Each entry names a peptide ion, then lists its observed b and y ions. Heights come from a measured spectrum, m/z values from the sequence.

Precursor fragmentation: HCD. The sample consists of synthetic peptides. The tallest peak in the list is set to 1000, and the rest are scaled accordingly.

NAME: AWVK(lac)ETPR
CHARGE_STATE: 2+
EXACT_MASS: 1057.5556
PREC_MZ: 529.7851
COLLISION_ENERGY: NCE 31
Mass	rel. int.	ion
175.119	152	y1
258.124	1000	b2
272.172	219	y2
279.158	15	b4(2+)
351.693	55	y5(2+)
357.192	76	b3
373.219	195	y3
401.227	187	y6(2+)
494.267	65	y7(2+)
502.262	361	y4
557.308	24	b4
686.351	12	b5
702.378	711	y5
801.446	944	y6
987.526	13	y7
$$$$

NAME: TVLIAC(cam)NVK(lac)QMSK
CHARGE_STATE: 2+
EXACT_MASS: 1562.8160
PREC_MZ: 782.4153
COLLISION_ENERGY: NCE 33
Mass	rel. int.	ion
147.113	72	y1
201.123	1000	b2
234.145	124	y2
314.207	525	b3
365.185	122	y3
427.292	64	b4
493.244	190	y4
693.360	343	y5
792.428	83	y6
906.471	148	y7
$$$$

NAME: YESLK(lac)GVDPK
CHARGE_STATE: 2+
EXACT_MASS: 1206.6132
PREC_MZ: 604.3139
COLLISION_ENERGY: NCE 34
Mass	rel. int.	ion
147.113	175	y1
244.166	1000	y2
258.145	34	y5(2+)
293.113	299	b2
359.193	59	y3
380.145	138	b3
458.261	71	y4
515.282	227	y5
715.398	181	y6
828.483	57	y7
915.515	386	y8
1044.557	75	y9
$$$$

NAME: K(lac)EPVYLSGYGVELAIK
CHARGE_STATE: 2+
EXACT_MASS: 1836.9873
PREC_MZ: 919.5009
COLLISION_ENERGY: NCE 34
Mass	rel. int.	ion
147.113	322	y1
260.197	150	y2
330.166	856	b2
331.234	211	y3
427.219	219	b3
444.318	274	y4
526.287	151	b4
573.361	232	y5
672.429	88	y6
689.350	89	b5
729.451	302	y7
754.922	61	y14(2+)
802.435	79	b6
892.514	98	y8
949.535	529	y9
1036.567	939	y10
1109.551	173	b9
1149.651	583	y11
1312.715	1000	y12
1411.783	133	y13
1508.836	662	y14
$$$$

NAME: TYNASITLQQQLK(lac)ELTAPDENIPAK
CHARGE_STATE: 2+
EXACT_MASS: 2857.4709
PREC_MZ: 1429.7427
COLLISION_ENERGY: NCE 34
Mass	rel. int.	ion
147.113	318	y1
315.203	1000	y3
379.161	352	b3
883.452	987	y8
1055.537	307	y10
$$$$

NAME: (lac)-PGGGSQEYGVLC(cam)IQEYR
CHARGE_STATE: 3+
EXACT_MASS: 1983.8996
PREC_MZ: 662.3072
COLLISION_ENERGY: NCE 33
Mass	rel. int.	ion
175.119	380	y1
227.103	24	b2
338.182	457	y2
341.146	315	b4
428.178	47	b5
467.225	443	y3
556.236	24	b6
685.279	178	b7
708.367	1000	y5
1390.631	75	b13
$$$$

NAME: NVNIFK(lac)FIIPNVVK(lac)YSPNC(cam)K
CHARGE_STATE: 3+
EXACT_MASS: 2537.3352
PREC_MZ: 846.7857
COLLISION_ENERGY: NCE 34
Mass	rel. int.	ion
147.113	263	y1
214.119	1000	b2
328.162	854	b3
394.719	132	b6(2+)
441.246	714	b4
588.314	361	b5
788.430	691	b6
935.499	776	b7
1048.583	573	b8
1161.667	267	b9
$$$$

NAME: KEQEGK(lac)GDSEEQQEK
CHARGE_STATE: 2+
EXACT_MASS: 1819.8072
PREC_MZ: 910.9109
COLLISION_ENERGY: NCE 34
Mass	rel. int.	ion
147.113	966	y1
258.145	956	b2
276.155	809	y2
386.203	464	b3
404.214	361	y3
532.273	1000	y4
$$$$

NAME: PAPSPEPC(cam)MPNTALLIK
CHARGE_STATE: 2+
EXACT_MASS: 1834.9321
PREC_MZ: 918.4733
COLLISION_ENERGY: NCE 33
Mass	rel. int.	ion
147.113	506	y1
169.097	477	b2
260.197	339	y2
266.150	118	b3
353.182	281	b4
373.281	170	y3
486.365	107	y4
557.402	55	y5
579.277	219	b6
629.338	727	y11(2+)
658.450	61	y6
742.386	252	y13(2+)
834.428	183	y15(2+)
869.545	593	y8
869.947	198	y16(2+)
967.401	101	b9
1000.586	152	y9
1160.617	108	y10
1257.669	1000	y11
1350.582	74	b13
1386.712	76	y12
1463.666	79	b14
1483.765	378	y13
1570.797	54	y14
$$$$

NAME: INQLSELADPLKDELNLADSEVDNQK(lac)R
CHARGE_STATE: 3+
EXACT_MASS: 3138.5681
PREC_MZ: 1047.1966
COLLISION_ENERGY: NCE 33
Mass	rel. int.	ion
175.119	466	y1
228.134	434	b2
356.193	602	b3
375.235	92	y2
469.277	175	b4
617.337	565	y4
685.352	123	b6
732.363	475	y5
783.904	125	b14(2+)
831.432	522	y6
897.468	159	b16(2+)
960.474	218	y7
1078.545	288	y18(2+)
1162.533	964	y9
1233.571	1000	y10
1346.655	202	y11
1392.698	101	y24(2+)
1460.698	177	y12
1817.851	89	y15
$$$$

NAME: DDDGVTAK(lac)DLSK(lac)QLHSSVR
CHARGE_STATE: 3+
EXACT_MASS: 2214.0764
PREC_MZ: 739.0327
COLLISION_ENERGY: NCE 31
Mass	rel. int.	ion
175.119	350	y1
231.061	387	b2
274.187	60	y2
293.159	26	y5(2+)
346.088	102	b3
361.219	166	y3
403.110	612	b4
448.251	286	y4
502.178	73	b5
513.788	68	y8(2+)
585.310	533	y5
603.226	16	b6
613.846	125	y10(2+)
671.360	218	y11(2+)
674.263	6	b7
695.323	52	b12(2+)
698.394	221	y6
771.418	689	y12(2+)
806.936	515	y13(2+)
826.453	227	y7
857.460	1000	y14(2+)
874.379	6	b8
906.994	69	y15(2+)
927.939	16	b16(2+)
935.505	121	y16(2+)
993.019	89	y17(2+)
1026.569	141	y8
1113.601	217	y9
1226.685	91	y10
1341.712	99	y11
1541.828	3	y12
1713.913	15	y14
$$$$

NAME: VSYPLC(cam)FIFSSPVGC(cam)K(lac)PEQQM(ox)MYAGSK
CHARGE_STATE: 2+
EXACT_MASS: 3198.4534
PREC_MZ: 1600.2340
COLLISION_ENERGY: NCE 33
Mass	rel. int.	ion
291.166	608	y3
362.203	1000	y4
525.267	481	y5
656.307	593	y6
1285.555	828	y11
$$$$

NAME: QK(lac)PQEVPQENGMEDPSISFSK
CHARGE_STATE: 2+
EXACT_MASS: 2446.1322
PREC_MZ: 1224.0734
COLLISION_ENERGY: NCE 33
Mass	rel. int.	ion
234.145	90	y2
329.182	404	b2
426.235	218	b3
468.245	267	y4
765.414	1000	y7
1665.742	414	y15
$$$$

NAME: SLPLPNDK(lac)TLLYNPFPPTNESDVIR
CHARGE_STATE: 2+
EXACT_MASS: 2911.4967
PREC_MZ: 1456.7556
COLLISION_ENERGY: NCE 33
Mass	rel. int.	ion
175.119	98	y1
201.123	41	b2
288.203	48	y2
298.176	108	b3
387.271	125	y3
502.298	24	y4
589.330	72	y5
718.373	26	y6
737.383	24	b7
832.416	23	y7
933.464	25	y8
1030.516	134	y9
1127.569	1000	y10
1274.638	63	y11
1371.690	620	y12
1485.733	321	y13
1648.797	229	y14
1761.881	122	y15
1874.965	41	y16
1976.012	33	y17
$$$$